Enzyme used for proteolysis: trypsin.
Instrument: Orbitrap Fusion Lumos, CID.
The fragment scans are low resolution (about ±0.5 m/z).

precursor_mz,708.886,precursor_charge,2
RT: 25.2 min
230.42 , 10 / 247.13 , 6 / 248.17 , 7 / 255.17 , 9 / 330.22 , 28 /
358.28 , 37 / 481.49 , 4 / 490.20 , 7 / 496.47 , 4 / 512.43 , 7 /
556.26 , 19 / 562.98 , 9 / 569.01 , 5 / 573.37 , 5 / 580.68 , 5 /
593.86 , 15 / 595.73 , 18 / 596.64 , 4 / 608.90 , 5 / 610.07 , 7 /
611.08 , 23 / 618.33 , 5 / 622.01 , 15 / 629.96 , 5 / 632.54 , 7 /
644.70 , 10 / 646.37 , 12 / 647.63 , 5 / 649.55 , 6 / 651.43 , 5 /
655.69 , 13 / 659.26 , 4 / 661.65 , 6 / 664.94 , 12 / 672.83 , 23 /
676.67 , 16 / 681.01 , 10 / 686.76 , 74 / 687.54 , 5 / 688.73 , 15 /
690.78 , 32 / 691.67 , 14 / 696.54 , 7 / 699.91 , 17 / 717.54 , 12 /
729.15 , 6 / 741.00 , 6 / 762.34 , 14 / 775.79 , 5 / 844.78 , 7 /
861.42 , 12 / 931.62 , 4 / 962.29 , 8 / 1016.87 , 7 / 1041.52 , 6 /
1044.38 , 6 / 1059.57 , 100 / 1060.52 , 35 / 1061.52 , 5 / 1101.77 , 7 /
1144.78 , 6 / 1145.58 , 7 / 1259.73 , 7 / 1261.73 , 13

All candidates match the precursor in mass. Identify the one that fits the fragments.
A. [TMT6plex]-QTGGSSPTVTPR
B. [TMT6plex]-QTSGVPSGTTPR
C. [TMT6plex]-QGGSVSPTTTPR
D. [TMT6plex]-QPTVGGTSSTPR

Best fit: D
Tally of matched b and y ions: 6 for A, 5 for B, 5 for C and 10 for D.

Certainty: 99%
Peak assignments:
255.17	y2-NH3
330.22	a1
358.28	b1
556.26	b3
699.91	p-H2O^2
762.34	y8
861.42	y9
1041.52	y11-H2O
1059.57	y11
1060.52	y11 iso1
1145.58	b10